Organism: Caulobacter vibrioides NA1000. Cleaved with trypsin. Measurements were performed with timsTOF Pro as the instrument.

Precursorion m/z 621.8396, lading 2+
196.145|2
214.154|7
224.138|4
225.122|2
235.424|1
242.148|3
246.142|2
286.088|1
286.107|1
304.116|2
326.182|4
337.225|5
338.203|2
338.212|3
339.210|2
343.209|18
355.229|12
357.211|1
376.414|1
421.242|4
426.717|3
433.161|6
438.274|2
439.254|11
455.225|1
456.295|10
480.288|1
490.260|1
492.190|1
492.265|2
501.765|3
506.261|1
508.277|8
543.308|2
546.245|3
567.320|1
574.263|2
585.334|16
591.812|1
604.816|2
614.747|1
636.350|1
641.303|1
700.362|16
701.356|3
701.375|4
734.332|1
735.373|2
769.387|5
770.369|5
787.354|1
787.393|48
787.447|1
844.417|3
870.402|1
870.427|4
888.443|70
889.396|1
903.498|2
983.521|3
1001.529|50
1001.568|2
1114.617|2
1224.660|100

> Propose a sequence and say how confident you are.
QIITSDELPAR
Match confidence: 99%

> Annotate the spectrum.
a2 at 214.154, b2-H2O at 224.138, b2-NH3 at 225.122, b2 at 242.148, internal-TSD at 304.116, y3-NH3 at 326.182, b3-H2O at 337.225, b3-NH3 at 338.212, y3 at 343.209, b3 at 355.229, b4-H2O at 438.274, b4-NH3 at 439.254, y4 at 456.295, y9-H2O^2+ at 492.265, b5 at 543.308, y5-H2O at 567.320, y5 at 585.334, b6-NH3 at 641.303, y6 at 700.362, b7-H2O at 769.387, b7-NH3 at 770.369, b7 at 787.393, y8-H2O at 870.427, y8 at 888.443, y9-H2O at 983.521, y9 at 1001.529, y10 at 1114.617

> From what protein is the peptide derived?
DNA 3'-5' helicase (uvrD, A0A0H3C7U0), residues 479 to 489.

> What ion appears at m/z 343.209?
m/z 343.209 is labelled y3, which refers to the last 3 residues (PAR), charge 1+.